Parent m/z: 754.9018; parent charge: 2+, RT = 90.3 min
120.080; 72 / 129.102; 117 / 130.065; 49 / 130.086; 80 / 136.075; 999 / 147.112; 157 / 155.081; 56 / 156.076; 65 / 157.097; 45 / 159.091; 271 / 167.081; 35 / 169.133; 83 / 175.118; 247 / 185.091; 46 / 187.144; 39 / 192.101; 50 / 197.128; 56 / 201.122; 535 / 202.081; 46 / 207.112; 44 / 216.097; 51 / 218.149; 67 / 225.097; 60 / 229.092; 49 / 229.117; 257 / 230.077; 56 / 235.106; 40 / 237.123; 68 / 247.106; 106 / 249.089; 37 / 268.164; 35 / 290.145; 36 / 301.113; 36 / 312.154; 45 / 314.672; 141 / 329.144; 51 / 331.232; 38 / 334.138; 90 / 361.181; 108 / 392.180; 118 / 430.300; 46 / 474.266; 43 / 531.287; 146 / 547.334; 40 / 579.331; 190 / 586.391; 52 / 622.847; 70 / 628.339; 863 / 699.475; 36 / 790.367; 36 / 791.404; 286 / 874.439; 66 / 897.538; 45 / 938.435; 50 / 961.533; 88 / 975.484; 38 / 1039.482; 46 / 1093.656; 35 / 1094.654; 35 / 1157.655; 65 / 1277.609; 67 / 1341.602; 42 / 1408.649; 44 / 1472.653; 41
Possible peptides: {"YTSPVDM(+15.99)LGVVLAK": "high"}
Precursor error: -4.4 ppm; Share of listed intensity explained: 43%; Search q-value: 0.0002; Protein match: Nebulin (Neb, A0A571BF58); Protein positions: 2352-2365; Taxon: Mus musculus; Neutral mass: 1507.789 Da
Peaks accounted for: 129.102 is y1-H2O | 130.086 is y1-NH3 | 136.075 is immonium Y | 147.112 is y1 | 201.122 is y2-NH3 | 218.149 is y2 | 237.123 is a2 | 247.106 is b2-H2O | 312.154 is internal PVD | 331.232 is y3 | 334.138 is b3-H2O | 430.300 is y4 | 547.334 is y11-CH4SO++ | 579.331 is y11++ | 586.391 is y6 | 622.847 is y12++ | 699.475 is y7 | 897.538 is y9-CH4SO | 961.533 is y9 | 1093.656 is y11-CH4SO | 1094.654 is y11-CH4SO isotope | 1157.655 is y11

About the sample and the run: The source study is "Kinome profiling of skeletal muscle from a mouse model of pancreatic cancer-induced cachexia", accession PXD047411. This sample is of Mus musculus origin. The study examines how pancreatic cancer-induced cachexia changes the active kinome of skeletal muscle. Mice received orthotopic pancreatic cancer cells or a sham surgery. Quadriceps muscle was collected when tumour-bearing mice showed cachexia and was profiled by kinase inhibitor bead enrichment and LC-MS/MS. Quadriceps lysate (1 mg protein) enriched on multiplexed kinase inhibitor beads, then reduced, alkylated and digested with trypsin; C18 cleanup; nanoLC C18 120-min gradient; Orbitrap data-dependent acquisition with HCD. Conditions of this sample: strain: C57BL/6J; material: quadriceps muscle; extract: multiplexed kinase inhibitor bead enrichment. Enzymatic digestion was performed using trypsin. Tandem mass spectra were obtained on Q Exactive HF by means of HCD fragmentation.